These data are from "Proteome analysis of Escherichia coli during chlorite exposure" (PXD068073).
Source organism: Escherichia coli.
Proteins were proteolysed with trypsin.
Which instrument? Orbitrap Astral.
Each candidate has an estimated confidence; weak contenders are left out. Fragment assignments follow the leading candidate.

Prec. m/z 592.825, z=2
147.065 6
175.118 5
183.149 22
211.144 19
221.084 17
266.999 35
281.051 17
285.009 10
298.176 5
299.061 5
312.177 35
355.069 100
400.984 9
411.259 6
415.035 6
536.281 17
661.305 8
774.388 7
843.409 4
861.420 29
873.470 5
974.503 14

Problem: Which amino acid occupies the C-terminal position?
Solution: Arginine [R].

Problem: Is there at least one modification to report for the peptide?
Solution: Nope.

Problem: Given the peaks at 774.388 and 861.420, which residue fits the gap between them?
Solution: The spacing of 87.032 matches serine (S), whose residue mass is 87.032.

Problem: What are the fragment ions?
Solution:
mz,ion
312.177,y2
861.420,y7
183.149,a2
211.144,b2
536.281,y9^2
974.503,y8
661.305,y5
774.388,y6
411.259,b4
298.176,int. PIS
873.470,b8
175.118,y1
843.409,y7-H2O

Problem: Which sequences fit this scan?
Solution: LPISLSFDHR (0.99)

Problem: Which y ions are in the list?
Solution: y1, y2, y5, y6, y7, y8 and y9.